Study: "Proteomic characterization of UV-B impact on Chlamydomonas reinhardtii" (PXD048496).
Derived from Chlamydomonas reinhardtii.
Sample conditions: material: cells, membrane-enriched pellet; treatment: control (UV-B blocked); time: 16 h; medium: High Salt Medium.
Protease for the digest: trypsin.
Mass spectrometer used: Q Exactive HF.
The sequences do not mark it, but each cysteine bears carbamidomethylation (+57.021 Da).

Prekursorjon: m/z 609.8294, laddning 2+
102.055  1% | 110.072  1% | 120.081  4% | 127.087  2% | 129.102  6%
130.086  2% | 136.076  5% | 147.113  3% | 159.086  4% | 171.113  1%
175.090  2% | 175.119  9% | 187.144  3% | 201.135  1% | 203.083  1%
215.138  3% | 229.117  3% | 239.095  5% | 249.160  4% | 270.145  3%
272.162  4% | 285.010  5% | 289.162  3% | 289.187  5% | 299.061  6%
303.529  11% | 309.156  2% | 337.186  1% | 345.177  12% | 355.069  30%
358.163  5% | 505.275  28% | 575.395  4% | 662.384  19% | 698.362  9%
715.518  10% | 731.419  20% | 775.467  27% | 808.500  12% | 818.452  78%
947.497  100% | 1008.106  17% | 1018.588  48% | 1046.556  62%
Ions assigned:
175.119	y1+
731.419	y6+
818.452	y7+
947.497	y8+
1046.556	y9+
272.162	b3+
171.113	int(AV)
229.117	int(VE)
102.055	imm(E)
Assignment: TAVESAQMLLR, probability 99%
Monoisotopic mass: 1217.6438 Da | Intensity explained: 48% | Protein match: T-complex protein 1 subunit gamma (CHLRE_10g443250v5, A8II42) | Residues whose order the peaks leave open: T1-A2, A6-L10